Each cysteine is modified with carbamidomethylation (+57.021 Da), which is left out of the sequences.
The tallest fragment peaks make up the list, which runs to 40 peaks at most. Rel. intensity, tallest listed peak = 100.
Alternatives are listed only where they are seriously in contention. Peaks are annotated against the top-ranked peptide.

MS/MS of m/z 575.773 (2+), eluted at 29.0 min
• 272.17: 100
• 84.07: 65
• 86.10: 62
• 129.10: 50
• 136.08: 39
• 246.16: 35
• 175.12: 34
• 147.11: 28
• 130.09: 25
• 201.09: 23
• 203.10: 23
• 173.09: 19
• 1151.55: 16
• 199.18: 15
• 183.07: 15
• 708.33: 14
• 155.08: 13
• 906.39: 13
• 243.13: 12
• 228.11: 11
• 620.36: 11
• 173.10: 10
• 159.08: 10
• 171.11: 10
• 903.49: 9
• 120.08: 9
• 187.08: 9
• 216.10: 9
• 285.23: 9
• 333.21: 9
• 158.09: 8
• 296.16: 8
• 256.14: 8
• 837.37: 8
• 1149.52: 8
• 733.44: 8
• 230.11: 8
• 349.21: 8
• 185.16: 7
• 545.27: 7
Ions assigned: 175.12 -> y1, 272.17 -> y2, 545.27 -> y5, 708.33 -> y6, 837.37 -> y7, 201.09 -> b2, 158.09 -> y1-NH3, 296.16 -> b3-H2O, 173.09 -> a2, 159.08 -> int(AS), 243.13 -> int(LE), 86.10 -> immonium L/I, 136.08 -> immonium Y
Sequence: EALEYASDPR (prob. 99%)
Calculated mass: 1149.5302 Da
Share of listed intensity explained: 44%
Bonds covered: 6 of 9
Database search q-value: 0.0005
Precursor neutral mass: 1149.531 Da

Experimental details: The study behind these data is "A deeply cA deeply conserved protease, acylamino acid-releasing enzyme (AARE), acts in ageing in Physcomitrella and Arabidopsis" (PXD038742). Sample conditions: organism: Physcomitrella patens. Enzyme used for proteolysis: trypsin. The experiment used Q Exactive as its mass spectrometer.